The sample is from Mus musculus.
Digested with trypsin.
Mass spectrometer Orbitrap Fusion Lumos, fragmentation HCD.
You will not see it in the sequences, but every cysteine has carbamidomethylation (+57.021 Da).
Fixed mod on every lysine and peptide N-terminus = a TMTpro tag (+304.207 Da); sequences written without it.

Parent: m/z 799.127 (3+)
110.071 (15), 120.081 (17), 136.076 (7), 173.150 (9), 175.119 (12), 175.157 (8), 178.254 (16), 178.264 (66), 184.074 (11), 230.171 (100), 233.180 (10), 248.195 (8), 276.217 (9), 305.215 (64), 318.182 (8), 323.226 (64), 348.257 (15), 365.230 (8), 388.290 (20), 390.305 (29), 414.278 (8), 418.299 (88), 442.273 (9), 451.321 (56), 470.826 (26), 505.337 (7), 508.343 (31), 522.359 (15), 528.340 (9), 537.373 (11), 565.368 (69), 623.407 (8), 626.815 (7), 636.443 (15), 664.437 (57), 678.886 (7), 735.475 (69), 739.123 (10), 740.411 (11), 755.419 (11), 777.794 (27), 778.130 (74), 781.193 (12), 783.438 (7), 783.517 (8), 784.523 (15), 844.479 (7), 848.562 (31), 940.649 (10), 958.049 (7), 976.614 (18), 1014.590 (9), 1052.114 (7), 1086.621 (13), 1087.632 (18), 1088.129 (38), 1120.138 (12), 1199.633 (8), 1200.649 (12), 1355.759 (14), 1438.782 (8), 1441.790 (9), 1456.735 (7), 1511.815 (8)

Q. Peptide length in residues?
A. 13 residues long.

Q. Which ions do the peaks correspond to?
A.
* 451.321 = y1
* 508.343 = y2
* 940.649 = y3
* 470.826 = y3^2
* 528.340 = y4^2
* 418.299 = b1
* 565.368 = b2
* 664.437 = b3
* 735.475 = b4
* 848.562 = b5
* 976.614 = b6
* 1355.759 = y7-CH4SO
* 390.305 = a1
* 537.373 = a2
* 636.443 = a3
* 777.794 = prec-CH4SO^3
* 318.182 = int(FVA)
* 120.081 = immonium F
* 305.215 = cleaved tag

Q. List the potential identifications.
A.
- LFVALQGCM[+15.9949]DKGK - very strong

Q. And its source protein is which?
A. Very long-chain specific acyl-CoA dehydrogenase, mitochondrial (Acadvl, P50544), residues 471 to 483.

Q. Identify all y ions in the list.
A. y1, y2, y3 and y4.